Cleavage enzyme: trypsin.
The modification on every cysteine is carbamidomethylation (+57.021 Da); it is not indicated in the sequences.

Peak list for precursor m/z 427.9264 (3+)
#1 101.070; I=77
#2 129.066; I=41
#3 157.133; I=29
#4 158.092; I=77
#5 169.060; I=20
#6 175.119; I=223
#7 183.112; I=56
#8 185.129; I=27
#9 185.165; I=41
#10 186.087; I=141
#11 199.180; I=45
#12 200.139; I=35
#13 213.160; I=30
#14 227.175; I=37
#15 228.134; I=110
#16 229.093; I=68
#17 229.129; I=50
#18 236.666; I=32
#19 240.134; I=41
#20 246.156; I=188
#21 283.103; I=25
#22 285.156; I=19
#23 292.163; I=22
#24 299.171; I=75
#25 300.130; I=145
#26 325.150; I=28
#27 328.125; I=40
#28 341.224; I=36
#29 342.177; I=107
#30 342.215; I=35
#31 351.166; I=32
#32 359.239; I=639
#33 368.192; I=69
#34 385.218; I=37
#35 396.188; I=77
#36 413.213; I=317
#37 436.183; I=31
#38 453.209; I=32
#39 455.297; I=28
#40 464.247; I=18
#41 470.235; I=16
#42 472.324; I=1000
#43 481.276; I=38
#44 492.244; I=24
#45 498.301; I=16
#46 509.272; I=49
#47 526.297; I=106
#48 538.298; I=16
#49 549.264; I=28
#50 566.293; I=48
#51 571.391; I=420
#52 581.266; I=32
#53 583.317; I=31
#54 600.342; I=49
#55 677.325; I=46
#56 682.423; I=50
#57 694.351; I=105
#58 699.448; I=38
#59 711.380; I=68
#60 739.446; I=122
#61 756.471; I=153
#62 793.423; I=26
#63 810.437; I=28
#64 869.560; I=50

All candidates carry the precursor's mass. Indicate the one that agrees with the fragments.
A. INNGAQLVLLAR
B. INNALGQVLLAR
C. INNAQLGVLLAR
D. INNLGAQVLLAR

Option B: INNALGQVLLAR.

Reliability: very high
Peak annotations: y1 at 175.119, y2 at 246.156, y3 at 359.239, y4 at 472.324, y4²⁺ at 236.666, y5 at 571.391, y6 at 699.448, y7 at 756.471, y8 at 869.560, b2 at 228.134, b3 at 342.177, b4 at 413.213, b5 at 526.297, b6 at 583.317, b7 at 711.380, y1-NH3 at 158.092, y2-NH3 at 229.129, y3-NH3 at 342.215, y4-NH3 at 455.297, y6-NH3 at 682.423, y7-NH3 at 739.446, b3-NH3 at 325.150, b4-NH3 at 396.188, b5-NH3 at 509.272, b6-NH3 at 566.293, b7-NH3 at 694.351, b8-NH3 at 793.423, a2 at 200.139, a4 at 385.218, a5 at 498.301, AL-CO internal at 157.133, AL internal at 185.129, VL-CO internal at 185.165, NA internal at 186.087, LL-CO internal at 199.180, VL internal at 213.160, LL internal at 227.175, NN internal at 229.093, GQV internal at 285.156, NAL internal at 299.171, NNA internal at 300.130, immonium Q at 101.070